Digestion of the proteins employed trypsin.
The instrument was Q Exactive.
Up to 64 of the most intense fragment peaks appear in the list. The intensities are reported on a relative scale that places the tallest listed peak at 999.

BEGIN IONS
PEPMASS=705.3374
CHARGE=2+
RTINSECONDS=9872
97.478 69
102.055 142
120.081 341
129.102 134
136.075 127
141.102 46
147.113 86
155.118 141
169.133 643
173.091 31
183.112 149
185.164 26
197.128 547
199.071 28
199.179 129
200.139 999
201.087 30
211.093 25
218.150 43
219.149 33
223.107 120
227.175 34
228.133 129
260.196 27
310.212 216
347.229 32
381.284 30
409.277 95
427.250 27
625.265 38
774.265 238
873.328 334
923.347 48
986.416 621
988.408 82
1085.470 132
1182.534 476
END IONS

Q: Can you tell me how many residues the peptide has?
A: 12 amino acid residues.

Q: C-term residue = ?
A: Lysine (K)

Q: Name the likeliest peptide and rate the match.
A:
1) NIPVLVC[Methylthio]C[Methylthio]ESLK (0.99)

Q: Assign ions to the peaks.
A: 200.139 -> a2, 169.133 -> int. PV-CO, 986.416 -> y8, 197.128 -> int. PV, 1182.534 -> y10, 873.328 -> y7, 774.265 -> y6, 310.212 -> int. IPV, 102.055 -> immonium E, 129.102 -> y1-H2O, 1085.470 -> y9, 228.133 -> b2, 409.277 -> int. PVLV, 147.113 -> y1, 625.265 -> y5, 347.229 -> y3, 260.196 -> y2

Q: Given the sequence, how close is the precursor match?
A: The expected m/z is 705.3366, making the error +1.1 ppm.

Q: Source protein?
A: Translation initiation factor eIF2B subunit delta (GCD2, P12754), residues 500 to 511.

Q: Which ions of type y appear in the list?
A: y1, y2, y3, y5, y6, y7, y8, y9 and y10.